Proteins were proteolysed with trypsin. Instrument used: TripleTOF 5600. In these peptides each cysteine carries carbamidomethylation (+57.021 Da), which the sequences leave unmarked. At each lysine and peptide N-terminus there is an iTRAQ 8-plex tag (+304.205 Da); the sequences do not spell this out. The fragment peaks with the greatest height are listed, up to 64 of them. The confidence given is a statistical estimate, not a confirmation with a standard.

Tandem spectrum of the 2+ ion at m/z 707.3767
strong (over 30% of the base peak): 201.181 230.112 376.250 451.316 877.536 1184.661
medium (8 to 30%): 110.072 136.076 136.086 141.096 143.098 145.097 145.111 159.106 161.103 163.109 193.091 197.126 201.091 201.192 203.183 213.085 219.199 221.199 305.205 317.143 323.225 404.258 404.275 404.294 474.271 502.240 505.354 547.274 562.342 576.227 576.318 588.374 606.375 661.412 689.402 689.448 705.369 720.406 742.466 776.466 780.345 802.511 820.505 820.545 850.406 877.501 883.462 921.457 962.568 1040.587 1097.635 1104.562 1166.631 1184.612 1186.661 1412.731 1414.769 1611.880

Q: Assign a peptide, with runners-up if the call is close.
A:
1) VTTTIGYGSPN (prob. 99%)

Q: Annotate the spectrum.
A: 230.112 y2, 317.143 y3, 404.275 b1, 606.375 b3, 820.505 b5, 877.536 b6, 1040.587 b7, 1097.635 b8, 1184.661 b9, 213.085 y2-NH3, 588.374 b3-H2O, 689.402 b4-H2O, 802.511 b5-H2O, 1166.631 b9-H2O, 136.076 imm. Y

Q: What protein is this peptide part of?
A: transketolase (Ahy_B09g099515, A0A444XUY6), residues 342 to 352 (other genes whose proteins hold it: 3).